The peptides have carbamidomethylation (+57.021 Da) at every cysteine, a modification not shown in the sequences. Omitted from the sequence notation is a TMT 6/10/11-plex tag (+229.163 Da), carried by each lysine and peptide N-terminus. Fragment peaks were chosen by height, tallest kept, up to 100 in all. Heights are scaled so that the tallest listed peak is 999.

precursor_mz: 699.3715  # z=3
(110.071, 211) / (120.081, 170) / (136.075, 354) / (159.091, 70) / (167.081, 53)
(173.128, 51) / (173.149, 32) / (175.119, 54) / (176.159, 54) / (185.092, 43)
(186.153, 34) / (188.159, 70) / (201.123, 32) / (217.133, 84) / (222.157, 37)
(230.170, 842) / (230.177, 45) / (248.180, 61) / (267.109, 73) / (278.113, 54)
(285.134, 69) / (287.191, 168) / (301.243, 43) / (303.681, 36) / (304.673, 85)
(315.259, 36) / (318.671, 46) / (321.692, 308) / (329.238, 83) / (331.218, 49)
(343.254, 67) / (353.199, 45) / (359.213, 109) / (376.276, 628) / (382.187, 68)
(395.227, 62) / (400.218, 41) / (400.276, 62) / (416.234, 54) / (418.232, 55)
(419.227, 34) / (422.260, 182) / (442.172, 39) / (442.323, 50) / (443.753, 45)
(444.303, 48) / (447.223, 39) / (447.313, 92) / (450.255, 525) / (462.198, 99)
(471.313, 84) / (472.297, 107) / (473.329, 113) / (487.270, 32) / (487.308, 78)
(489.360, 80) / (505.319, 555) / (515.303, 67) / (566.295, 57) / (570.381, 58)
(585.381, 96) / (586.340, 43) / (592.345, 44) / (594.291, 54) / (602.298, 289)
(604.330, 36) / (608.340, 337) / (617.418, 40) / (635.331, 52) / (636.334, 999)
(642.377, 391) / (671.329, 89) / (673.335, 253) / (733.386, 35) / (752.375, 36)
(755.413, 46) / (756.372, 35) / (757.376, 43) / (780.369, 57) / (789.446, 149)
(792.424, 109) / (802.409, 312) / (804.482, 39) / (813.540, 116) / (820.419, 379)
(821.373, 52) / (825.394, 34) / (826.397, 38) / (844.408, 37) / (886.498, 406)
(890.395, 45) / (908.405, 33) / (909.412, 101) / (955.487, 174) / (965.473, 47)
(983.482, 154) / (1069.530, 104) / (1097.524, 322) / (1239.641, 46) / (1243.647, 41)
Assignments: 376.276 y1 +K; 505.319 y2 +E; 642.377 y3 +H; 321.692 y3^2; 789.446 y4 +F; 395.227 y4^2; 886.498 y5 +P; 443.753 y5^2; 287.191 b1 +G; 450.255 b2 +Y; 636.334 b3 +W; 733.386 b4 +P; 820.419 b5 +S; 983.482 b6 +Y; 1097.524 b7 +N; 487.308 y2-H2O; 802.409 b5-H2O; 965.473 b6-H2O; 422.260 a2; 608.340 a3; 792.424 a5; 955.487 a6; 1069.530 a7; 167.081 int PS-H2O; 185.092 int PS; 267.109 int HE; 278.113 int YN; 285.134 int FH; 382.187 int PFH; 462.198 int PSYN; 110.071 H immonium; 120.081 F immonium; 136.075 Y immonium; 159.091 W immonium; 230.170 cleaved tag
Proposed peptides:
#1 GYWPSYNIPFHEK (99%)
Modifications: only the fixed ones | Calculated monoisotopic mass: 2095.0933 Da | Matched intensity: 68% | Bonds covered: 12 of 12 | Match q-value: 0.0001 | From protein: Phospholipase B-like (PLBD1, A0A8D1QID7) | Residues: 392-404 | Precursor neutral mass: 2095.093 Da | Order taken from the database: none

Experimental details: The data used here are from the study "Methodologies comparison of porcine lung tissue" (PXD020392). The sample was sourced from Sus scrofa domesticus. Recorded for this sample: material: lung tissue; tmt mix: control and hydrogen sulfide inhalation lung samples; fraction: fraction 4. Protease: trypsin. The peptide ions were fragmented by HCD; the mass spectrometer was Orbitrap Fusion Lumos.